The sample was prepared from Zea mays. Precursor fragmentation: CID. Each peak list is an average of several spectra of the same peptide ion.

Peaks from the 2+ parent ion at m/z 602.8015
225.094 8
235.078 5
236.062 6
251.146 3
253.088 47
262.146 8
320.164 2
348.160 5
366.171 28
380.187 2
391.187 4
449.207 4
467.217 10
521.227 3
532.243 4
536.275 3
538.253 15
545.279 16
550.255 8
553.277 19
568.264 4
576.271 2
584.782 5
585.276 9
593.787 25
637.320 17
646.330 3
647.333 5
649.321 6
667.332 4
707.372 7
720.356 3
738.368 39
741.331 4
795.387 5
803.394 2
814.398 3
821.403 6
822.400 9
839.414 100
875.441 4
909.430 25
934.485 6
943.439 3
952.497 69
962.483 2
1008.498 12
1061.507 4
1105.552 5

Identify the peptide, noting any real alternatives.
1. DHLTTVFESR (very high)

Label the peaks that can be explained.
* 225.094 = a2
* 235.078 = b2-H2O
* 251.146 = internal HL
* 253.088 = b2
* 262.146 = y2
* 348.160 = b3-H2O
* 366.171 = b3
* 391.187 = y3
* 449.207 = b4-H2O
* 467.217 = b4
* 521.227 = y4-NH3
* 536.275 = y9-H2O 2+
* 538.253 = y4
* 545.279 = y9 2+
* 550.255 = b5-H2O
* 568.264 = b5
* 593.787 = p-H2O 2+
* 637.320 = y5
* 649.321 = b6-H2O
* 667.332 = b6
* 720.356 = y6-H2O
* 738.368 = y6
* 814.398 = b7
* 821.403 = y7-H2O
* 839.414 = y7
* 934.485 = y8-H2O
* 943.439 = b8
* 952.497 = y8